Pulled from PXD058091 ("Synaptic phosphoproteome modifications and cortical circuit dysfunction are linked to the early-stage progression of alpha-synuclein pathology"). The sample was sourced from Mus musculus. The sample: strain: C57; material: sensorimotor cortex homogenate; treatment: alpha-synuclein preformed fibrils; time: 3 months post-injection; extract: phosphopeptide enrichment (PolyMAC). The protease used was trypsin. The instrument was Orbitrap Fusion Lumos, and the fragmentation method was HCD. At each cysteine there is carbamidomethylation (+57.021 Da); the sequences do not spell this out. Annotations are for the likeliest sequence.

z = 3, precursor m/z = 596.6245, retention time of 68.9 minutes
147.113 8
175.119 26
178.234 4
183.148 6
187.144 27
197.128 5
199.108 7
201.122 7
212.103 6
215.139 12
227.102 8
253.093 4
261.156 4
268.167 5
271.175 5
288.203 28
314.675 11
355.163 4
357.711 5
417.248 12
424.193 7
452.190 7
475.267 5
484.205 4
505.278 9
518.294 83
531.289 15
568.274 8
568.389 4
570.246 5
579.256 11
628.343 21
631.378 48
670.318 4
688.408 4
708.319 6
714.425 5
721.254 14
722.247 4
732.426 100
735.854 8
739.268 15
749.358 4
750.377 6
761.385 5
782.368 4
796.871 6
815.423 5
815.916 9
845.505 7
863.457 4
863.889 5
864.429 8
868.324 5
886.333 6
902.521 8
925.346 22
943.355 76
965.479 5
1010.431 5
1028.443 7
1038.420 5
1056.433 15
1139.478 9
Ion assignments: {"y6": 732.43, "y4": 518.29, "b9": 943.36, "y5": 631.38, "y2": 288.20, "internal IT-CO": 187.14, "y1": 175.12, "b9-H2O": 925.35, "b7": 739.27, "b10": 1056.43, "b7-H2O": 721.25, "y3": 417.25, "internal IT": 215.14, "b11-H2O": 1139.48, "b4": 452.19, "a4": 424.19, "y7": 845.51, "a10": 1028.44, "b8": 886.33, "b8-H2O": 868.32, "y6-H2O 2+": 357.71, "b11-H2O 2+": 570.25, "y2-NH3": 271.18, "b10-H2O": 1038.42, "internal IT-H2O": 197.13, "internal HD": 253.09}
Peptide: EANHDGDFGITLTELR 0.99
Theoretical neutral mass: 1786.8486 Da
Precursor error: +1.7 ppm
Matched intensity: 69%
Cleavages seen: 10 of 15
Species: Mus musculus
Neutral mass: 1786.852 Da
Order not shown by the fragments: E1-H4, D5-D7